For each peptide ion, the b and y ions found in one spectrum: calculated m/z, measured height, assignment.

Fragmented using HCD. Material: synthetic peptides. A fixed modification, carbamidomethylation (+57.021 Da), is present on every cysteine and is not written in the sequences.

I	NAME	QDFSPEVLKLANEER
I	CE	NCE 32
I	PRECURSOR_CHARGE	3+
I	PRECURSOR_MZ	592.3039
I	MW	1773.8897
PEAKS
	175.119 [130] y1
	244.093 [140] b2
	304.162 [180] y2
	391.161 [50] b3
	430.235 [150] y7^2
	478.193 [10] b4
	486.777 [130] y8^2
	536.311 [150] y9^2
	547.247 [220] y4
	600.833 [160] y10^2
	618.284 [599] y5
	649.359 [999] y11^2
	692.875 [430] y12^2
	731.368 [829] y6
	766.409 [190] y13^2
	823.923 [120] y14^2
	859.463 [490] y7
	972.547 [270] y8
	1071.616 [90] y9
	1200.658 [40] y10
	1297.711 [40] y11
$$$$

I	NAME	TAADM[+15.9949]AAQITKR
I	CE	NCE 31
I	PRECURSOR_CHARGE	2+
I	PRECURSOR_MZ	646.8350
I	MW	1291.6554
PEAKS
	173.092 [589] b2
	175.119 [330] y1
	244.129 [170] b3
	303.214 [140] y2
	359.156 [200] b4
	404.262 [380] y3
	467.761 [330] y8^2
	506.192 [50] b5
	517.346 [280] y4
	525.274 [340] y9^2
	560.793 [999] y10^2
	577.229 [60] b6
	596.311 [250] y11^2
	645.404 [370] y5
	648.266 [40] b7
	716.441 [629] y6
	776.324 [50] b8
	787.478 [699] y7
	934.514 [230] y8
	1049.541 [280] y9
	1120.578 [250] y10
$$$$

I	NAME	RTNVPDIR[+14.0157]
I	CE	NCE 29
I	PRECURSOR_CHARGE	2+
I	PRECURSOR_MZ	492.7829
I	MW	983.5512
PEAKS
	189.135 [60] y1
	302.219 [999] y2
	471.267 [30] b4
	514.298 [10] y4
	683.347 [969] b6
	796.431 [30] b7
	828.457 [20] y7
$$$$

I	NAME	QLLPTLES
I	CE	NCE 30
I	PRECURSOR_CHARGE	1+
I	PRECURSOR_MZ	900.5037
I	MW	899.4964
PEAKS
	235.092 [50] y2
	242.150 [729] b2
	348.177 [100] y3
	355.234 [130] b3
	449.224 [50] y4
	546.277 [999] y5
	553.334 [100] b5
	659.361 [90] y6
	666.419 [30] b6
	795.461 [20] b7
$$$$

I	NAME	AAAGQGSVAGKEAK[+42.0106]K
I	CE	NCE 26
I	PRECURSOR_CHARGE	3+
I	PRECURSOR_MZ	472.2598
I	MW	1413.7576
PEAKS
	143.081 [280] b2
	147.113 [30] y1
	214.119 [50] b3
	317.218 [20] y2
	387.229 [20] y7^2
	388.255 [10] y3
	436.764 [10] y8^2
	480.280 [20] y9^2
	508.790 [210] y10^2
	517.298 [20] y4
	572.820 [100] y11^2
	601.330 [539] y12^2
	636.849 [999] y13^2
	672.367 [110] y14^2
	702.414 [50] y6
	773.452 [70] y7
	872.520 [20] y8
	959.552 [20] y9
	1016.573 [40] y10
$$$$

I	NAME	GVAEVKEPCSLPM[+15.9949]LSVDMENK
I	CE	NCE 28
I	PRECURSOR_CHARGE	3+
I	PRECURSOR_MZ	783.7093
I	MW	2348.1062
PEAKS
	147.113 [75] y1
	157.097 [132] b2
	228.134 [132] b3
	261.123 [19] y4^2
	261.156 [75] y2
	357.177 [94] b4
	456.245 [94] b5
	521.239 [113] y4
	529.253 [75] b10^2
	584.340 [38] b6
	585.795 [38] b11^2
	590.273 [999] y10^2
	634.321 [19] b12^2
	636.266 [38] y5
	713.383 [151] b7
	735.334 [38] y6
	818.873 [38] y14^2
	822.366 [151] y7
	883.394 [38] y15^2
	935.450 [113] y8
	970.466 [57] b9
	1057.498 [132] b10
	1082.486 [94] y9
	1170.582 [358] b11
	1179.538 [547] y10
$$$$

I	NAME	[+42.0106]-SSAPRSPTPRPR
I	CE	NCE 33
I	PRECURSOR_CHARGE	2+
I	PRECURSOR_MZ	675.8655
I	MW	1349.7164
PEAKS
	175.119 [689] y1
	217.082 [150] b2
	272.172 [999] y2
	288.119 [190] b3
	405.733 [130] y7^2
	525.326 [250] y4
	532.310 [320] y9^2
	540.283 [839] b10^2
	541.273 [509] b5
	567.828 [140] y10^2
	588.810 [599] b11^2
	611.344 [100] y11^2
	723.426 [420] y6
	810.458 [420] y7
	826.405 [539] b8
	1079.559 [330] b10
$$$$

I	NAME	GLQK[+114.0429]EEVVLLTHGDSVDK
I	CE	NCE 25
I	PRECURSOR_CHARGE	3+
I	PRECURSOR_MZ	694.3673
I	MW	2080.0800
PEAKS
	147.113 [420] y1
	171.113 [220] b2
	299.171 [190] b3
	379.177 [130] y7^2
	429.701 [120] y8^2
	448.240 [130] y4
	486.243 [140] y9^2
	541.309 [230] b4
	542.785 [260] y10^2
	592.320 [280] y11^2
	620.289 [290] y6
	706.375 [310] y13^2
	757.348 [430] y7
	770.896 [689] y14^2
	817.431 [160] b14^2
	858.395 [559] y8
	891.965 [999] y15^2
	898.463 [160] b7
	955.995 [220] y16^2
	967.995 [150] b17^2
	971.479 [400] y9
	997.531 [310] b8
	1084.563 [250] y10
	1110.615 [190] b9
$$$$

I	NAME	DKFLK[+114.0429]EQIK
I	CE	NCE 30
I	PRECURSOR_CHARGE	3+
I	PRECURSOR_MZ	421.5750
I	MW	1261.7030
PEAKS
	147.113 [639] y1
	244.129 [420] b2
	260.197 [390] y2
	380.222 [120] y5^2
	388.255 [180] y3
	391.198 [559] b3
	436.764 [60] y6^2
	504.282 [420] b4
	510.298 [80] y7^2
	517.298 [999] y4
	574.345 [40] y8^2
	746.420 [40] b5
	759.436 [200] y5
	872.520 [60] y6
	875.462 [40] b6
$$$$